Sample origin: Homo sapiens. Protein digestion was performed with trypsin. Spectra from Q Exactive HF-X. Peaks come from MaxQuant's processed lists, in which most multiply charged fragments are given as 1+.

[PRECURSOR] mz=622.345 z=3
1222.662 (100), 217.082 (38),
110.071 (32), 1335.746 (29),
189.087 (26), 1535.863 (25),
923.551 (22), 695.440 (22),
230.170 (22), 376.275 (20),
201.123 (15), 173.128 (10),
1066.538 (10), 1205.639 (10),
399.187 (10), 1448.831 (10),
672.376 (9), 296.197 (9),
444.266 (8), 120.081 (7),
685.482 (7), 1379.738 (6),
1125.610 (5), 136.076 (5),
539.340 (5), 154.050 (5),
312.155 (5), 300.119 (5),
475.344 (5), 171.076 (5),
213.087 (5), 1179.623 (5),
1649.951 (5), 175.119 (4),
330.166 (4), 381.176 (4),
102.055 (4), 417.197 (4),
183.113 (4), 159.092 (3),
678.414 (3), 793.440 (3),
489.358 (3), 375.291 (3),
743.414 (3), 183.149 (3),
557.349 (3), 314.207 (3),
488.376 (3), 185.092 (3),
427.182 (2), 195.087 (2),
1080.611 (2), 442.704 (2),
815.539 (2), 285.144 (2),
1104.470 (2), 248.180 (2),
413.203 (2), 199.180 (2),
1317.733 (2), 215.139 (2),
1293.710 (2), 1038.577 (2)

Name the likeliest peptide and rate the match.
SEISLLPSDIDRYK(tmt)
Chance of being right: 0.99

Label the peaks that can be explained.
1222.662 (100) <y8+>, 217.082 (38) <b2+>,
110.071 (32) <?>, 1335.746 (29) <y9+>,
189.087 (26) <a2+>, 1535.863 (25) <y11+>,
923.551 (22) <y5+>, 695.440 (22) <y3+>,
230.170 (22) <cleaved tag>, 376.275 (20) <y1+>,
201.123 (15) <int(IS)>, 173.128 (10) <int(IS-CO)>,
1066.538 (10) <?>, 1205.639 (10) <y8-NH3+>,
399.187 (10) <b4-H2O+>, 1448.831 (10) <y10+>,
672.376 (9) <?>, 296.197 (9) <int(ISL-H2O)>,
444.266 (8) <?>, 120.081 (7) <?>,
685.482 (7) <?>, 1379.738 (6) <?>,
1125.610 (5) <y7+>, 136.076 (5) <Y immonium>,
539.340 (5) <y2+>, 154.050 (5) <?>,
312.155 (5) <b3-H2O+>, 300.119 (5) <int(PSD)>,
475.344 (5) <?>, 171.076 (5) <?>,
213.087 (5) <?>, 1179.623 (5) <?>,
1649.951 (5) <?>, 175.119 (4) <?>,
330.166 (4) <b3+>, 381.176 (4) <?>,
102.055 (4) <E immonium>, 417.197 (4) <b4+>,
183.113 (4) <int(IS-H2O)>, 159.092 (3) <?>,
678.414 (3) <y3-NH3+>, 793.440 (3) <y4-NH3+>,
489.358 (3) <?>, 375.291 (3) <?>,
743.414 (3) <?>, 183.149 (3) <?>,
557.349 (3) <?>, 314.207 (3) <int(ISL)>,
488.376 (3) <?>, 185.092 (3) <int(PS)>,
427.182 (2) <?>, 195.087 (2) <?>,
1080.611 (2) <?>, 442.704 (2) <?>,
815.539 (2) <?>, 285.144 (2) <?>,
1104.470 (2) <?>, 248.180 (2) <?>,
413.203 (2) <int(LPSD)>, 199.180 (2) <?>,
1317.733 (2) <y9-H2O+>, 215.139 (2) <?>,
1293.710 (2) <?>, 1038.577 (2) <y6+>

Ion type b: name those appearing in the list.
b2, b3 and b4.

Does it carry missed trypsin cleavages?
Yes: after R12 (1 in all).

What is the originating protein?
Glycerol-3-phosphate dehydrogenase, mitochondrial (GPD2, P43304), residues 616 to 629.

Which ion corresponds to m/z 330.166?
The signal at m/z 330.166 corresponds to b3+, namely the first 3 residues (SEI), charge 1+.